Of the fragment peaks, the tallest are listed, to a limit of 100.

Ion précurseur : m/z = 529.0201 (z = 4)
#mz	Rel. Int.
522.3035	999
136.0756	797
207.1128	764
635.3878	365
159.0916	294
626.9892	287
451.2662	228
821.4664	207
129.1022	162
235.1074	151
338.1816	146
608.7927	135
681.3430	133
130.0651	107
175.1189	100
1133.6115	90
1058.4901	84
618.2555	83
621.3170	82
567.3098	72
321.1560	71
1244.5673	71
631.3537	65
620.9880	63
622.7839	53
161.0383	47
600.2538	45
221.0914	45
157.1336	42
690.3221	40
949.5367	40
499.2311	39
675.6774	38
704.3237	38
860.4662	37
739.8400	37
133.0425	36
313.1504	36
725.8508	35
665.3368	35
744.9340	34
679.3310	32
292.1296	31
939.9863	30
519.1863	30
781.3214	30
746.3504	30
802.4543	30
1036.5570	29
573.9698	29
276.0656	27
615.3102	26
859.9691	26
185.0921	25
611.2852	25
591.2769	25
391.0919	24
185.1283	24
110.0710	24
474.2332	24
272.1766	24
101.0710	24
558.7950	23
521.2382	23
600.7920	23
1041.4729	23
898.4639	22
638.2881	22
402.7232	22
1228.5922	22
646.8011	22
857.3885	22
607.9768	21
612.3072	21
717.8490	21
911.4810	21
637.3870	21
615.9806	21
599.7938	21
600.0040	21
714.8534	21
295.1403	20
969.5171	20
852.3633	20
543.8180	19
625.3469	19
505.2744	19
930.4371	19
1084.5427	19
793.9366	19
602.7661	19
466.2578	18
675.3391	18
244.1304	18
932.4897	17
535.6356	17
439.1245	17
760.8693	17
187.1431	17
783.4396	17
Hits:
1. AYGCDDKVKPSQWLAIYR	near certain
Modified residues: none; Chemical formula: C96H145N25O27S; Theoretical neutral mass: 2112.0462 Da; Bonds covered: 15 of 17; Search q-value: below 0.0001; Species: Akkermansia muciniphila; Neutral mass: 2112.051 Da
Annotated peaks:
  175.1189 y1+
  338.1816 y2+
  451.2662 y3+
  522.3035 y4+
  635.3878 y5+
  821.4664 y6+
  1036.5570 y8+
  1133.6115 y9+
  567.3098 y9++
  631.3537 y10++
  744.9340 y12++
  802.4543 y13++
  859.9691 y14++
  607.9768 y15+++
  939.9863 y16++
  626.9892 y16+++
  681.3430 y17+++
  235.1074 b2+
  292.1296 b3+
  852.3633 b8+
  646.8011 b12++
  739.8400 b13++
  321.1560 y2-NH3+
  505.2744 y4-NH3+
  402.7232 y6-NH3++
  932.4897 y7-NH3+
  558.7950 y9-NH3++
  793.9366 y13-NH3++
  638.2881 b12-NH3++
  207.1128 a2+
  133.0425 internal GC-CO
  157.1336 internal LA-CO
  161.0383 internal GC
  185.0921 internal PS
  185.1283 internal LA
  221.0914 internal YG
  244.1304 internal DK
  276.0656 internal GCD
  295.1403 internal PSQ-H2O
  313.1504 internal PSQ
  391.0919 internal GCDD
  499.2311 internal PSQW
  101.0710 imm. Q
  136.0756 imm. Y
  159.0916 imm. W
  860.4662 y14++ iso1

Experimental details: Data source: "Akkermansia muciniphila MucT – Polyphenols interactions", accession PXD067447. The sample originates from Akkermansia muciniphila ATCC BAA-835. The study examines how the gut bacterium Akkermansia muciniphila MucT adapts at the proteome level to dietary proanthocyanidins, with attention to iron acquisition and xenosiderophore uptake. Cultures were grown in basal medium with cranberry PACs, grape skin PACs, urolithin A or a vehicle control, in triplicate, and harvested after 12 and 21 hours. Recorded for this sample: strain: MucT (ATCC BAA-835); material: cells; medium: basal medium; treatment: vehicle control; time: 21 h. Digested with trypsin. Note that the data were acquired on Orbitrap Exploris 480 with HCD fragmentation.